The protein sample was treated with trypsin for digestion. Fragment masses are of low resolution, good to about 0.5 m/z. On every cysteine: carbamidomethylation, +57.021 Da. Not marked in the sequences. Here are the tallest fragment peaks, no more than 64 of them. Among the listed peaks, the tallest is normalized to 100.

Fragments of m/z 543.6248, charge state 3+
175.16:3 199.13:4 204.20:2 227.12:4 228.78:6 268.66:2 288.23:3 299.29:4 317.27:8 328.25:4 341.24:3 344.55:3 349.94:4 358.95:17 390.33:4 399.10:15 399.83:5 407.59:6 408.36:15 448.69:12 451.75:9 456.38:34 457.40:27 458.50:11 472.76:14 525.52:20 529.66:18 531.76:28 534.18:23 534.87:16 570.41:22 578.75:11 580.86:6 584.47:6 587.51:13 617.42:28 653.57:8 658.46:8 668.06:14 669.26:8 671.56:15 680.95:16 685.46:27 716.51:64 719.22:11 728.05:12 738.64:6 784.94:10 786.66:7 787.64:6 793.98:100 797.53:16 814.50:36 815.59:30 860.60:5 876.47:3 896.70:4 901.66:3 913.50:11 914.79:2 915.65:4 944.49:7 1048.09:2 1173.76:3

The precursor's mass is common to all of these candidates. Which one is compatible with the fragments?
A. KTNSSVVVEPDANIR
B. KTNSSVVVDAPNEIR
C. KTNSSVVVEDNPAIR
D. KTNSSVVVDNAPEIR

Candidate C.

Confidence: 0.99
Peak labels: y1 at 175.16, y4++ at 228.78, y2 at 288.23, y3-H2O at 341.24, b7-H2O++ at 349.94, b7++ at 358.95, y4 at 456.38, b9++ at 472.76, y5 at 570.41, b11++ at 587.51, b6 at 617.42, b13++ at 671.56, y6 at 685.46, b7 at 716.51, b14++ at 728.05, b8-H2O or y7-NH3 at 797.53, y7 at 814.50, y8 at 913.50, b9 at 944.49, b11 at 1173.76